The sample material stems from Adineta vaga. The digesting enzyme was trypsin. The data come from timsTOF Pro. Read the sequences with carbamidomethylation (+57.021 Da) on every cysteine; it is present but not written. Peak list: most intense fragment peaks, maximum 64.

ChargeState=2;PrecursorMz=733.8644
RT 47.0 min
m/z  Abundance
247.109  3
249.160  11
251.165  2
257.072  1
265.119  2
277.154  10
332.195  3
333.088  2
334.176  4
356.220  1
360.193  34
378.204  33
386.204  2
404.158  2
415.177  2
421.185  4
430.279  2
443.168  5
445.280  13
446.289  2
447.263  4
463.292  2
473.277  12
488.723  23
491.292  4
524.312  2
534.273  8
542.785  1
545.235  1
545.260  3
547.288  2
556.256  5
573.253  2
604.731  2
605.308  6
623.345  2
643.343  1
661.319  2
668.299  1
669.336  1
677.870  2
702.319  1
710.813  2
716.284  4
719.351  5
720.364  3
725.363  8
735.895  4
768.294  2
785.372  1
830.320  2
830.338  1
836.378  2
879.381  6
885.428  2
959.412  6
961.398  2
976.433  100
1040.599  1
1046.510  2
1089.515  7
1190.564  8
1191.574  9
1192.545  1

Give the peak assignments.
{"y3": 421.19, "y4": 534.27, "y5": 605.31, "y6": 719.35, "y7": 879.38, "y8": 976.43, "y8++": 488.72, "y9": 1089.52, "y9++": 545.26, "y10": 1190.56, "b2": 277.15, "b3": 378.20, "b4": 491.29, "y3-NH3": 404.16, "y6-NH3": 702.32, "y8-NH3": 959.41, "b3-H2O": 360.19, "b4-H2O": 473.28, "a2": 249.16, "a4": 463.29, "int(YT-H2O)": 247.11, "int(YT)": 265.12, "int(PCNA)": 443.17, "int(PCNAL)": 556.26, "int(PCNALC)": 716.28, "y10 iso1": 1191.57}

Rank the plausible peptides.
1. LYTIPCNALCNK | firm

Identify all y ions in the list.
y3, y4, y5, y6, y7, y8, y9 and y10.

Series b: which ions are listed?
b2, b3 and b4.

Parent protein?
Nucleoporin Nup133/Nup155-like N-terminal domain-containing protein (OXD698_LOCUS13729, A0A818WCT6, Adineta steineri), residues 178 to 189 (not unique: other genes encoding it, 5).

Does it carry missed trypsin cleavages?
None present.